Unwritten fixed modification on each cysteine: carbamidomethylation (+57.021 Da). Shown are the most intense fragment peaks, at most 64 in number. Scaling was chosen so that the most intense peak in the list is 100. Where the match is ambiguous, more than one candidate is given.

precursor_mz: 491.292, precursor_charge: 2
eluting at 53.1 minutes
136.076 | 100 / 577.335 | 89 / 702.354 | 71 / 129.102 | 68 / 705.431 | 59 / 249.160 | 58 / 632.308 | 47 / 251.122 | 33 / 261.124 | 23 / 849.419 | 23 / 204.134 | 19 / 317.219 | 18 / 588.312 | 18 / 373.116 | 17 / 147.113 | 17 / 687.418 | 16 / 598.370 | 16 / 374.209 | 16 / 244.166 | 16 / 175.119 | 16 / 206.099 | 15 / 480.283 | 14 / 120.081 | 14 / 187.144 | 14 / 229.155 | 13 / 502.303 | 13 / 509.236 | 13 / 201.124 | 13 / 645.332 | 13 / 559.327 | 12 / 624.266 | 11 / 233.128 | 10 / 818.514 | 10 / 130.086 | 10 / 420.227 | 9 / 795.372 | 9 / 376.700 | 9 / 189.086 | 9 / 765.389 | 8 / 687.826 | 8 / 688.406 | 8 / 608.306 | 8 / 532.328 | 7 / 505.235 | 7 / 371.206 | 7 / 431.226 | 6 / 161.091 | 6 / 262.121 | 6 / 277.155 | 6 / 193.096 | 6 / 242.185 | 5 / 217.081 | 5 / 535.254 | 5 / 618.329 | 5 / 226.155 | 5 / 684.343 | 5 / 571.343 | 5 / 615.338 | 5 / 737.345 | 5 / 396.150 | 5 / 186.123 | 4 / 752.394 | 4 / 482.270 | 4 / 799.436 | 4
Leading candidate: YIKPYLGK
Assignment confidence: 99%
Runners-up: none close
Formula: C49H76N10O11
Theoretical neutral mass: 980.5695 Da
Protein match: Protein MMS22-like (MMS22L, Q6ZRQ5)
Location: 925-932
Species: Homo sapiens
Measured neutral mass: 980.569 Da
Ions assigned:
129.10,y1-H2O
130.09,y1-NH3
136.08,imm Y
147.11,y1
186.12,y2-H2O
204.13,y2
249.16,a2
277.16,b2
317.22,y3
374.21,PYL internal
431.23,PYLG internal
480.28,y4
502.30,b4
577.34,y5
688.41,y6-NH3
705.43,y6
818.51,y7
Looks chimeric with: DIHEELPK (2+), giving y2 244.17, y5 615.34, b5 624.27, b6 737.35, y6 752.39

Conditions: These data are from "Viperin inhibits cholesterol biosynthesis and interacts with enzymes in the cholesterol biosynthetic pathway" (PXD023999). The sample under study is from Homo sapiens. The study asks how the antiviral protein viperin affects cholesterol biosynthesis and which proteins it binds. FLAG-tagged viperin or empty vector was expressed in HEK293T cells, and anti-FLAG immunoprecipitates were analysed by label-free proteomics in triplicate to define the viperin interactome. Conditions of this sample: strain: HEK293T; material: cells; genotype: 3x-FLAG-viperin overexpression; treatment: anti-FLAG pull-down; extract: anti-FLAG immunoprecipitation. The peptides come from proteins digested with trypsin. Precursors were fragmented using HCD; instrument: Orbitrap Fusion.